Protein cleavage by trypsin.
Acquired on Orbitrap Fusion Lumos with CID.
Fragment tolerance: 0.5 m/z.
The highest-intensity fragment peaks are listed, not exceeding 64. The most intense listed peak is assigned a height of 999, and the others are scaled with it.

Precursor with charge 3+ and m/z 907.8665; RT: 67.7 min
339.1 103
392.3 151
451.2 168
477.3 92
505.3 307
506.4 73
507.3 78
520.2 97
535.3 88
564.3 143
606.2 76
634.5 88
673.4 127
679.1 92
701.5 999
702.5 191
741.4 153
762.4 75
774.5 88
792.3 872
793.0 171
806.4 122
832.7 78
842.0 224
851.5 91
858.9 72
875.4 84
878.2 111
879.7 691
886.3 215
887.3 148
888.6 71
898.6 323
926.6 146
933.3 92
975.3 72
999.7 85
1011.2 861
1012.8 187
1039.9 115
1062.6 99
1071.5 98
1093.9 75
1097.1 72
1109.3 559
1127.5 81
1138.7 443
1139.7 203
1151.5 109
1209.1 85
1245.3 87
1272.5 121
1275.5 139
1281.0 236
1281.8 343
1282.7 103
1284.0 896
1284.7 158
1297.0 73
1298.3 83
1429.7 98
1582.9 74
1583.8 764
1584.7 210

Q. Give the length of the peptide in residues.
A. Peptide length = 16 residues.

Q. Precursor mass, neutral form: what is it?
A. Evaluating 3 × (m/z − 1.00728) gives 2720.578 Da.

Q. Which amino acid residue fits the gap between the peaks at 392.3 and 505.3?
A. A gap of 113.0 fits leucine or isoleucine (L/I), residue mass 113.1.

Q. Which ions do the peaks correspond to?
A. 701.5 -> b4; 792.3 -> y8++; 1011.2 -> y12++; 1583.8 -> y8; 1109.3 -> y14++; 1138.7 -> b8; 898.6 -> y10++; 505.3 -> b2; 842.0 -> y9++; 1584.7 -> y8 iso1; 1139.7 -> b8 iso1; 702.5 -> b4 iso1; 1012.8 -> y3; 451.2 -> y1; 392.3 -> b1; 926.6 -> b6; 564.3 -> y4++; 673.4 -> a4; 477.3 -> a2; 507.3 -> y3++; 506.4 -> b2 iso1

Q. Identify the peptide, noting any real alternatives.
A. (+304.21)-SLPVPQLVPETEDEK(+304.21)K(+304.21)
Est. probability: 99%

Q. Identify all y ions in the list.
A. y1, y3, y4, y8, y9, y10, y12 and y14.

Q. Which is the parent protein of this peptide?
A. Cytosolic acyl coenzyme A thioester hydrolase (ACOT7, O00154), residues 341 to 356.

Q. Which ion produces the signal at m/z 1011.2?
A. At m/z 1011.2 the ion is y12++, which denotes the last 12 residues (PQLVPETEDEKK), charge 2+.

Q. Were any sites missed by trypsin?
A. Missed cleavages: 1; C-terminal to K15.